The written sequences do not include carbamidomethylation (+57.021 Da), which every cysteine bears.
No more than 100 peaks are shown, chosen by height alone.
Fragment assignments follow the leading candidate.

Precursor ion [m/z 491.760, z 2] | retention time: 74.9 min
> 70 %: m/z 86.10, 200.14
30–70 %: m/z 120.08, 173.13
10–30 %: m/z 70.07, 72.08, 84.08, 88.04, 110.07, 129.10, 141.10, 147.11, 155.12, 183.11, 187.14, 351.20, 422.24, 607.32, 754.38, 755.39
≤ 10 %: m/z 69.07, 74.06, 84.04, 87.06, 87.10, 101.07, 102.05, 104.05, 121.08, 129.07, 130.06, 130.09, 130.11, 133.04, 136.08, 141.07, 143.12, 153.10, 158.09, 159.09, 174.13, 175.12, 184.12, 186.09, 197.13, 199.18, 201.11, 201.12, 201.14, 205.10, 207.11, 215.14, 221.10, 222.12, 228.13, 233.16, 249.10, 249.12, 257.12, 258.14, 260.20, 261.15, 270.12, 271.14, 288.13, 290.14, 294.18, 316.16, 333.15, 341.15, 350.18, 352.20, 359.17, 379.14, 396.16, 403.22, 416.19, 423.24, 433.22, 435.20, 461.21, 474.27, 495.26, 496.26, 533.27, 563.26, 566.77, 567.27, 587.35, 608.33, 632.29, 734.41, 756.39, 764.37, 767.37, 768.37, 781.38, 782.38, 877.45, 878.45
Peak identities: 84.04 (Q-NH3 immonium), 84.08 (K-NH3 immonium), 86.10 (L/I immonium), 87.06 (a1), 87.10 (L/I immonium M+1), 101.07 (Q immonium), 120.08 (F immonium), 121.08 (F immonium M+1), 129.07 (internal-AG), 129.10 (y1-H2O), 130.09 (y1-NH3), 130.11 (y1-H2O M+1), 147.11 (y1), 158.09 (internal-GQ-CO), 186.09 (internal-GQ), 200.14 (a2), 201.14 (a2 M+1), 205.10 (internal-FG), 228.13 (b2), 257.12 (internal-GQA), 294.18 (y2), 333.15 (internal-FGQ), 351.20 (y3), 352.20 (y3 M+1), 422.24 (y4), 423.24 (y4 M+1), 533.27 (y5-NH3), 607.32 (y6), 754.38 (y7), 755.39 (y7 M+1), 756.39 (y7 M+2)
Matches:
1. NIFGQAGFK isolated at M+1	80%
Observed mass: 981.505 Da (M+1 peak)
Apparently also in the isolation window: [Gln->pyro-Glu]-QHFILEGR, charge 2, m/z 491.76; its peaks: 175.12 (y1), 249.10 (b2), 396.16 (b3), 474.27 (y4), 587.35 (y5), 734.41 (y6)

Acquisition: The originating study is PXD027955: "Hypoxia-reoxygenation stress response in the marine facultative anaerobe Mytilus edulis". Sampled organism(s): Mytilus edulis. Sample conditions: material: digestive gland mitochondria; extract: phosphoprotein enrichment; treatment: hypoxia-reoxygenation (10 min anoxia, 15 min reoxygenation). Peptides were generated by digestion with trypsin. Spectra were acquired on Q Exactive.